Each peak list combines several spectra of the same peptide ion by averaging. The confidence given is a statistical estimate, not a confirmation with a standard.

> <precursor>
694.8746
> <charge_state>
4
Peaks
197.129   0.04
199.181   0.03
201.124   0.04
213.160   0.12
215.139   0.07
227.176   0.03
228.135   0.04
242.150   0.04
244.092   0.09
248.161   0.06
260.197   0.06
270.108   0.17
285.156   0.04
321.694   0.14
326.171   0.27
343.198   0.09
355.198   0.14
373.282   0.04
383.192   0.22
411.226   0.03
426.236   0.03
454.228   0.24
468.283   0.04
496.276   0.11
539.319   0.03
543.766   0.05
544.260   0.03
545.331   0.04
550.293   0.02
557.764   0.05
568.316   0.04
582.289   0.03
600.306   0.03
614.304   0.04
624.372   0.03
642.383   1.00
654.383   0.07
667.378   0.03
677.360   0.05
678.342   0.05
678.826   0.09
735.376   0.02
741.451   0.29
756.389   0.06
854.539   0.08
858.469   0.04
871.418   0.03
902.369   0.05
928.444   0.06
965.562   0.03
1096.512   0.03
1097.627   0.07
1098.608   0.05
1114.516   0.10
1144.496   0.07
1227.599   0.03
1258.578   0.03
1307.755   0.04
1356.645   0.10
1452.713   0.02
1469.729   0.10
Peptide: VINDKGEN[Deamidated]GWLEIPIDQLVPGDIIK
Match probability: 95%
Modified residues: deamidation on N8
Source protein: Magnesium-transporting ATPase, P-type 1 (mgtA, P0ABB8)
Protein positions: 162-186
Protein's organism: Escherichia coli
Stretches of unproven order: V1-I2, N3-E7, P14-I15, D16-Q17, G21-D22, I24-K25
Ions assigned: 260.197: y2, 373.282: y3, 545.331: y5, 642.383: y6, 321.694: y6^2, 741.451: y7, 854.539: y8, 1097.627: y10, 1307.755: y12, 654.383: y12^2, 213.160: b2, 756.389: b7, 871.418: b8, 928.444: b9, 1114.516: b10, 557.764: b10^2, 1227.599: b11, 614.304: b11^2, 1356.645: b12, 678.826: b12^2, 1469.729: b13, 624.372: y6-18, 965.562: y9-17, 1096.512: b10-18, 1452.713: b13-17, 197.129: internal-VP, 199.181: internal-II-28, 227.176: internal-II, 228.135: internal-IN, 242.150: internal-QL, 244.092: internal-DQ, 270.108: internal-PGD, 326.171: internal-PID, 383.192: internal-PGDI, 454.228: internal-PIDQ, 496.276: internal-PGDII

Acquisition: The material is from Escherichia coli. Fragmentation mode: HCD.